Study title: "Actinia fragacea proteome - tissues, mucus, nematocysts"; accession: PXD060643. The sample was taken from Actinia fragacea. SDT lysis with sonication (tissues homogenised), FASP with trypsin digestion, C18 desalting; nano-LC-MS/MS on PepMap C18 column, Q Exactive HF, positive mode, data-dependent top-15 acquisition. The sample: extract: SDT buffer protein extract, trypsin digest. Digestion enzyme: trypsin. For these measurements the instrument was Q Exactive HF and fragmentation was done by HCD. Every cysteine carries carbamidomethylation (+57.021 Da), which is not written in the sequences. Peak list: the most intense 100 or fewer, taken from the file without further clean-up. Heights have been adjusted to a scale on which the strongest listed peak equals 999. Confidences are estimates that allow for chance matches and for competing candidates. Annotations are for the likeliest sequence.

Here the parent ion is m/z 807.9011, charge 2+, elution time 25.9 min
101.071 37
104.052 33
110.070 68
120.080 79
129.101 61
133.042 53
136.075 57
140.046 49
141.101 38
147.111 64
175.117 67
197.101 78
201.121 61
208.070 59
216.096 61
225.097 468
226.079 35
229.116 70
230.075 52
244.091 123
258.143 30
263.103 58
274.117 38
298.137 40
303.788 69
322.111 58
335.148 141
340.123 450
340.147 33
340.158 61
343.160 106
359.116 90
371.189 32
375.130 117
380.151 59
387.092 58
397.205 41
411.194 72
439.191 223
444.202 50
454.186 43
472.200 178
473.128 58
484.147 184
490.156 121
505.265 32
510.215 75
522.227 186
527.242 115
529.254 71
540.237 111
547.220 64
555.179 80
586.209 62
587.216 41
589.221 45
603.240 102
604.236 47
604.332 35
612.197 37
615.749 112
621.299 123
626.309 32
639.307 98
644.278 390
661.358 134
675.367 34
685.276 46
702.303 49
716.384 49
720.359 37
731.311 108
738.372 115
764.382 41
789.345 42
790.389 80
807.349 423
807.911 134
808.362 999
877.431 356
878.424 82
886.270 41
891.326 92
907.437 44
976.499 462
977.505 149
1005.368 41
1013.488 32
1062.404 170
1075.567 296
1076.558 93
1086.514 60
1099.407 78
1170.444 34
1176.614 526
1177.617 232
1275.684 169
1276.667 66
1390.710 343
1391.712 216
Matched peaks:
- y12, 1176.614
- b2, 225.097
- y10, 976.499
- b3, 340.123
- y9, 877.431
- y14, 1390.710
- y11, 1075.567
- y12 iso1, 1177.617
- b4, 439.191
- y14 iso1, 1391.712
- b5-H2O, 522.227
- y13, 1275.684
- y10 iso1, 977.505
- y7, 661.358
- b6-H2O, 621.299
- b7, 738.372
- b5, 540.237
- b6, 639.307
- a2, 197.101
- a4, 411.194
- H immonium, 110.070
- y1, 175.117
- int. VT, 201.121
- b3-H2O, 322.111
- y15^2, 764.382
- b7-H2O, 720.359
- y6, 604.332
- y5, 505.265
Assignment: SHDVTVVSEGVATASR [very high]
Molecular formula: C66H111N21O26 | Explained intensity: 44% | Protein: Uncharacterized protein LOC116287130 isoform X1 (LOC116287130, A0A6P8HAV6) | Location: 79-94 | Cleavage: one end was not made by the enzyme